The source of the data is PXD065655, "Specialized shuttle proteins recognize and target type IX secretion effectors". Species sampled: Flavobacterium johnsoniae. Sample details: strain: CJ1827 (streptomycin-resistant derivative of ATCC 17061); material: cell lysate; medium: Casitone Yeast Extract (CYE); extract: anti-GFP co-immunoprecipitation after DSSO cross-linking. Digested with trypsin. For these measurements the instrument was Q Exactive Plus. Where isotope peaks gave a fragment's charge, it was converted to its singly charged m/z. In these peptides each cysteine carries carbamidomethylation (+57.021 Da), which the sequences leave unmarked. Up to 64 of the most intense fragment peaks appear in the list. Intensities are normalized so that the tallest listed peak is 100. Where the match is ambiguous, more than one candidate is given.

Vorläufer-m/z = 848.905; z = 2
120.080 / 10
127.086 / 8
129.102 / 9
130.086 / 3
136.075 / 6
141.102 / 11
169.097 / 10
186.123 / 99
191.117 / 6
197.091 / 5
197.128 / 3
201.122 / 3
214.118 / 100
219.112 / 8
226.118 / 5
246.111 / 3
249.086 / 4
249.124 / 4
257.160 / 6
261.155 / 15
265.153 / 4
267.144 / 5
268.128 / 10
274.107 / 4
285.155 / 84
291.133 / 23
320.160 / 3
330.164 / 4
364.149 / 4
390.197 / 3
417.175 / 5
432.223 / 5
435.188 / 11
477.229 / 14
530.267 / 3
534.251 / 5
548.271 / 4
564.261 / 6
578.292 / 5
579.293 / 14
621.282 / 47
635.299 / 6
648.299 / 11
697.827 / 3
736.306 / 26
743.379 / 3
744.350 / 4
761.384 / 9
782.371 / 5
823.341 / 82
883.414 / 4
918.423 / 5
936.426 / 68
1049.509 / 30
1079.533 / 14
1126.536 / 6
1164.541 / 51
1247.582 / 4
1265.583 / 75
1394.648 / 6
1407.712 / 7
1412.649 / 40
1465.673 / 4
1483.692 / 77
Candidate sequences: {"NVAFTDILSDGSSENK": "99%"}
PTMs: none | Molecular formula: C71H113N19O29 | Theoretical neutral mass: 1695.7952 Da | Intensity explained: 86% | Cleavages seen: 13 of 15 | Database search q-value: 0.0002 | Measured neutral mass: 1695.795 Da | Residues the ladder does not order: N1-V2, N15-K16
Peak annotations: immonium F = 120.080, y1-H2O = 129.102, y1-NH3 = 130.086, a2 = 186.123, int(AF-CO) = 191.117, b2-NH3 = 197.091, int(LS) = 201.122, b2 = 214.118, int(AF) = 219.112, int(FT) = 249.124, a3 = 257.160, y2 = 261.155, b3-H2O = 267.144, b3-NH3 = 268.128, b3 = 285.155, int(AFT) = 320.160, int(TDI) = 330.164, int(FTD) = 364.149, y3 = 390.197, b4 = 432.223, int(AFTD) = 435.188, y4 = 477.229, y5 = 564.261, y6 = 621.282, b6 = 648.299, y13-H2O 2+ = 697.827, y7 = 736.306, b7-NH3 = 744.350, b7 = 761.384, y8 = 823.341, y9-H2O = 918.423, y9 = 936.426, y10 = 1049.509, y11 = 1164.541, y12-H2O = 1247.582, y12 = 1265.583, y13-H2O = 1394.648, y13 = 1412.649, y14-H2O = 1465.673, y14 = 1483.692